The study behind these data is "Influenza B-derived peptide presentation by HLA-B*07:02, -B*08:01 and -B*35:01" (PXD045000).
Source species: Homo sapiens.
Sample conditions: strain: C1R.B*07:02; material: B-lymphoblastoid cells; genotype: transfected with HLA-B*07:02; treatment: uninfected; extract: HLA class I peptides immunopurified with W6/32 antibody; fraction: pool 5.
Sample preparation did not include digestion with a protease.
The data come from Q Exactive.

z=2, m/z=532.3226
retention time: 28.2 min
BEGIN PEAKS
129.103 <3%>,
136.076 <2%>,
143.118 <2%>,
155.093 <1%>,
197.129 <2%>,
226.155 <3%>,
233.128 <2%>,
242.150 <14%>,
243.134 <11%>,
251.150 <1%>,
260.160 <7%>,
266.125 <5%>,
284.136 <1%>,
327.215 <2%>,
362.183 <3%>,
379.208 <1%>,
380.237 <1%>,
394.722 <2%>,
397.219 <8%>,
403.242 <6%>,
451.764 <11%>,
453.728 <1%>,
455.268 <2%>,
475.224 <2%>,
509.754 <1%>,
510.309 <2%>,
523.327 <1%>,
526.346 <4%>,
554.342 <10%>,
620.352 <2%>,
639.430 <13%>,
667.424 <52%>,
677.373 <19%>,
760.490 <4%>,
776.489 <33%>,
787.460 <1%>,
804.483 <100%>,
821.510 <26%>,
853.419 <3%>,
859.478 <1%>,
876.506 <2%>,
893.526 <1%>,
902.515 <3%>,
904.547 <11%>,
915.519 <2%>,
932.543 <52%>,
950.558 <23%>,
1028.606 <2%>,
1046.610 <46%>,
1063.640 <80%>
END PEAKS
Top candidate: AVRQVLHQL
Confidence: almost certain
Modified residues: none
Calculated monoisotopic mass: 1062.6298 Da
Precursor error: +0.8 ppm
Backbone bonds with an ion: 7 of 8
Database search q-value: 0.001
Protein's organism: Homo sapiens
Precursor neutral mass: 1062.631 Da
Order not shown by the fragments: A1-V2
Interpreted peaks:
- y2, 260.160
- y3, 397.219
- y4, 510.309
- y7, 893.526
- b3, 327.215
- b4, 455.268
- b5, 554.342
- b6, 667.424
- b7, 804.483
- b8, 932.543
- y2-H2O, 242.150
- y2-NH3, 243.134
- y3-H2O, 379.208
- y7-NH3, 876.506
- b7-NH3, 787.460
- b8-NH3, 915.519
- a2, 143.118
- a5, 526.346
- a6, 639.430
- a7, 776.489
- a8, 904.547
- precursor, 1063.640
- int. LH, 251.150
- int. HQ, 266.125